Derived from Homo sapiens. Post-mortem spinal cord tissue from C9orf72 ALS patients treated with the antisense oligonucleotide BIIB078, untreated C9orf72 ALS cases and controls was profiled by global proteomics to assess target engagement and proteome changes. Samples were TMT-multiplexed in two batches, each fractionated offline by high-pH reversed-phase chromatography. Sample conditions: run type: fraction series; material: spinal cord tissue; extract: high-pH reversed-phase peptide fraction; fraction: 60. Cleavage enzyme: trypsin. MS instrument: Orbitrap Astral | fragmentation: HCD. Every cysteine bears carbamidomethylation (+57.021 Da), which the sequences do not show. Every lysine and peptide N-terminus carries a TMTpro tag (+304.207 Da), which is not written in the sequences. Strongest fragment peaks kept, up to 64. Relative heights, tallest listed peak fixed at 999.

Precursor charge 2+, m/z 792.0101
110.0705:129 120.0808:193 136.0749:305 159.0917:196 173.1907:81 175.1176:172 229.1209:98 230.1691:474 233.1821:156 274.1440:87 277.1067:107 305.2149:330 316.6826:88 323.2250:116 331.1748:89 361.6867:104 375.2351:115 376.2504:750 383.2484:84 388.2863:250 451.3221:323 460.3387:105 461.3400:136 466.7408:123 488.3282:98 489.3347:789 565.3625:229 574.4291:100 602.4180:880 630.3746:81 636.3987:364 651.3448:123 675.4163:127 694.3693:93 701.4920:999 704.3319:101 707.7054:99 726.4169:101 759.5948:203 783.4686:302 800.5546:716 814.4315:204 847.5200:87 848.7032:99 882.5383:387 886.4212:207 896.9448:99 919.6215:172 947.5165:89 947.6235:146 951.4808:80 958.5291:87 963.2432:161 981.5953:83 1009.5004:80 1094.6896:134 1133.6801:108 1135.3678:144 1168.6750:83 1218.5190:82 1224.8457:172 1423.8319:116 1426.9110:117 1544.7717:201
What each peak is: y1 +K (451.3221), y2 +N (565.3625), y3 +A (636.3987), y4 +F (783.4686), y5 +V (882.5383), y6 +V (981.5953), y7 +L (1094.6896), b1 +A (376.2504), b2 +I (489.3347), b3 +L (602.4180), b4 +V (701.4920), b5 +V (800.5546), b6 +F (947.6235), a2 (461.3400), a3 (574.4291), imm F (120.0808), intact tag (305.2149)
Proposed peptide: AILVVFANK, 0.99
Modified residues: only the fixed ones | Chemical formula: C63[13C]14H129N13[15N]4O17 | Mass error: -3.0 ppm | Cleavages seen: 8 of 8 | Protein: ADP-ribosylation factor-like protein 1 (ARL1, P40616) | Protein positions: 119-127 | Organism: Homo sapiens